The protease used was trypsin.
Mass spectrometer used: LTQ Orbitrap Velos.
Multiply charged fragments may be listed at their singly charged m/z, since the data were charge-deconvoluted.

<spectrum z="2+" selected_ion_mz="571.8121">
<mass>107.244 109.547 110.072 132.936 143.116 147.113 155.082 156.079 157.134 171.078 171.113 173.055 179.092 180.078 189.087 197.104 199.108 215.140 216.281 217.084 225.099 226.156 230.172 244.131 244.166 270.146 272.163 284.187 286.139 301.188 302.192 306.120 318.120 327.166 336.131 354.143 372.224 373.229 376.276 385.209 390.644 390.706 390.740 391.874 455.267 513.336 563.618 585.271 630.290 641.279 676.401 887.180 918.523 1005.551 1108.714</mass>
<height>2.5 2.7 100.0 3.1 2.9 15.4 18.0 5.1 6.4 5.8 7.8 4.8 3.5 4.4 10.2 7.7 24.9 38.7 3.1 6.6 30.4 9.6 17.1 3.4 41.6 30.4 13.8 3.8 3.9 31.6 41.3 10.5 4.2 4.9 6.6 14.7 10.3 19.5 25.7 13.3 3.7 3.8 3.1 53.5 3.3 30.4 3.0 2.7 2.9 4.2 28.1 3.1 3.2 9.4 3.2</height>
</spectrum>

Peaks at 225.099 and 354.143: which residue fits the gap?
The observed gap, 129.044, agrees with the residue mass of glutamate (E), 129.043.

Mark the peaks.
376.276: y1+ +K[TMT6plex] | 513.336: y2+ +H | 676.401: y3+ +Y | 918.523: y5+ +EI | 1005.551: y6+ +S | 225.099: b2+ +HS | 354.143: b3+ +E | 630.290: b5+ +IY | 336.131: b3-H2O+ | 197.104: a2+ | 110.072: immonium H | 230.172: tag ion

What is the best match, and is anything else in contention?
HSEIYHK[TMT6plex]
Match confidence: very strong